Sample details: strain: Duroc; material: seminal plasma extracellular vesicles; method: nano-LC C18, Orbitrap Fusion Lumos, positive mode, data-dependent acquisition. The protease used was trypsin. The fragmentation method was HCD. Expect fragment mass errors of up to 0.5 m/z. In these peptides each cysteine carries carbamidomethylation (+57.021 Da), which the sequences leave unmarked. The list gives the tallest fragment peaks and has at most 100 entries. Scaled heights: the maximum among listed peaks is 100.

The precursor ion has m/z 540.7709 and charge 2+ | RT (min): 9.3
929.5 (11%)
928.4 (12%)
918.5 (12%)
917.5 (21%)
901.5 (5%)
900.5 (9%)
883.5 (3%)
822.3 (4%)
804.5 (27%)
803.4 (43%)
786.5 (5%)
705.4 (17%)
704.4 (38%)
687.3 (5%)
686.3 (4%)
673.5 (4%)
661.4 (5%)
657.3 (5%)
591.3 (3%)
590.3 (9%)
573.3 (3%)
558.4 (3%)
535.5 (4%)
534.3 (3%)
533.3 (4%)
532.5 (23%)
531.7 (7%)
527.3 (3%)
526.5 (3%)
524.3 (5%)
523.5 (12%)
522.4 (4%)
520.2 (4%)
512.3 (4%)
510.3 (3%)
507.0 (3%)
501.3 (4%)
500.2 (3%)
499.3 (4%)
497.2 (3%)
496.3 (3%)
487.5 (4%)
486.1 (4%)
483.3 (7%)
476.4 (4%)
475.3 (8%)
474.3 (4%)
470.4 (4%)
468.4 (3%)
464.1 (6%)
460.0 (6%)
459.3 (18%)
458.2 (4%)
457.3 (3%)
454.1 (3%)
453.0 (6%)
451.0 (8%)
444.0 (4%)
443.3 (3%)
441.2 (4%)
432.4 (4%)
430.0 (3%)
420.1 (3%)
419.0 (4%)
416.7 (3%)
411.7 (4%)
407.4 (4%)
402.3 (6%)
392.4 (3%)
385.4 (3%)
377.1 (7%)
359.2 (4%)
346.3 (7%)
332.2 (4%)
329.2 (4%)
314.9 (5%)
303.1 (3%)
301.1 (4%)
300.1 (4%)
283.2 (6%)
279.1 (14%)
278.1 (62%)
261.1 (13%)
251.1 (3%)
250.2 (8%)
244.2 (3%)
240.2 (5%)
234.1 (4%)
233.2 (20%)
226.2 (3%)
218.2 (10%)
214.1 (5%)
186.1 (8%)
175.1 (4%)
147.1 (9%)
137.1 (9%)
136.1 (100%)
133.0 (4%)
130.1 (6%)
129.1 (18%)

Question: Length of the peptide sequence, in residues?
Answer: Peptide length = 9 residues.

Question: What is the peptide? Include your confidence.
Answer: YNVNDEKAK
Confidence in the match: 0.99

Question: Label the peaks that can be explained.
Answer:
147.1	y1
218.2	y2
346.3	y3
475.3	y4
590.3	y5
704.4	y6
803.4	y7
917.5	y8
278.1	b2
129.1	y1-H2O
329.2	y3-NH3
457.3	y4-H2O
573.3	y5-NH3
686.3	y6-H2O
900.5	y8-NH3
261.1	b2-NH3
359.2	b3-H2O
474.3	b4-NH3
250.2	a2
591.3	y5 13C
705.4	y6 13C
804.5	y7 13C
901.5	y8-NH3 13C
918.5	y8 13C